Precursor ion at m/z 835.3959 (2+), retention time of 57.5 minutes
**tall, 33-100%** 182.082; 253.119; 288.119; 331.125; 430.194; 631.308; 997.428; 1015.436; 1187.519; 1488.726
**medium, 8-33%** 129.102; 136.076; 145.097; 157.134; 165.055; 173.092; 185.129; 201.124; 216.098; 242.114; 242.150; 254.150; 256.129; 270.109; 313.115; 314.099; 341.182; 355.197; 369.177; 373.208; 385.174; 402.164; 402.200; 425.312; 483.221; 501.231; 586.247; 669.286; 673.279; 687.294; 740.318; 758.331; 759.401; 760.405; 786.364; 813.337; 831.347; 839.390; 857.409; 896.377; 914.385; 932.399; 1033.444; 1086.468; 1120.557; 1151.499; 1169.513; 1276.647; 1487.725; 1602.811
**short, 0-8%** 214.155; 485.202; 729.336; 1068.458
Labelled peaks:
* 136.076 = imm(Y)
* 145.097 = internal TA-CO
* 157.134 = internal LA-CO
* 173.092 = internal TA
* 182.082 = y1
* 185.129 = internal LA
* 201.124 = internal TV
* 216.098 = b2
* 253.119 = y2
* 313.115 = b3-H2O
* 314.099 = b3-NH3
* 331.125 = b3
* 373.208 = internal TATV
* 402.200 = a4
* 430.194 = b4
* 483.221 = b5-H2O
* 501.231 = b5
* 673.279 = b7
* 813.337 = b9-H2O
* 831.347 = b9
* 914.385 = b10-H2O
* 932.399 = b10
* 1015.436 = b11-H2O
* 1033.444 = b11
* 1086.468 = b12-H2O
* 1187.519 = b13-H2O
* 1488.726 = b16
First choice: TNDVAGDGTTTATVLAY
Probability correct: 90%
Other possibilities: none found
Elemental formula: C70H112N18O29; Theoretical neutral mass: 1668.7843 Da; Precursor error: -4.2 ppm; Backbone bonds with an ion: 10 of 16; Residues the ladder does not order: T1-N2, G6-D7, G8-T9, A12-L15

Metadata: Experimental condition: organism: Treponema phagedenis; material: cell pellet. Cleaved with trypsin. Data were collected on Q Exactive.